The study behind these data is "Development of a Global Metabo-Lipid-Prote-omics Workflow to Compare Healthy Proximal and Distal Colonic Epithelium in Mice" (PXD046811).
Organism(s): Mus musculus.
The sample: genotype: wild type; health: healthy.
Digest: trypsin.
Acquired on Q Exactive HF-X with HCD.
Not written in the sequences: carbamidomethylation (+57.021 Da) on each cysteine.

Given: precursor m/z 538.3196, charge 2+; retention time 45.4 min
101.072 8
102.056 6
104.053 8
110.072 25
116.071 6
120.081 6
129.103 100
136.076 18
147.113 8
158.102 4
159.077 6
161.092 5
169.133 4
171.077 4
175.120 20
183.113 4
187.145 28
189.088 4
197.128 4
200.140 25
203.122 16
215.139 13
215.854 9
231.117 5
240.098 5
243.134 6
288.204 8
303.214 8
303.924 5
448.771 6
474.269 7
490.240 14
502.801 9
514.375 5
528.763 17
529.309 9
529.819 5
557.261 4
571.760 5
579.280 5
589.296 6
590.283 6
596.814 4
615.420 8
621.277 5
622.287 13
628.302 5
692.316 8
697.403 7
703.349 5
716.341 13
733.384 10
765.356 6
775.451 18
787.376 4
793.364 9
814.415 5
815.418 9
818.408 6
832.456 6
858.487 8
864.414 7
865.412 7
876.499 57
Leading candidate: AKTCTIILR
Estimated confidence: secure, 99%
PTMs: only the fixed ones
Monoisotopic mass: 1074.6220 Da
Mass error: +2.5 ppm
Explained intensity: 25%
Bonds covered: 7 of 8
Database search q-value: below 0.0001
From protein: T-complex protein 1 subunit eta (Cct7, P80313)
Position in protein: 367-375
Observed mass: 1074.625 Da
Matched peaks:
876.499: y7
200.140: b2
175.120: y1
775.451: y6
529.309: parent-H2O++
502.801: y8++
858.487: y7-H2O
615.420: y5
288.204: y2
514.375: y4
183.113: b2-NH3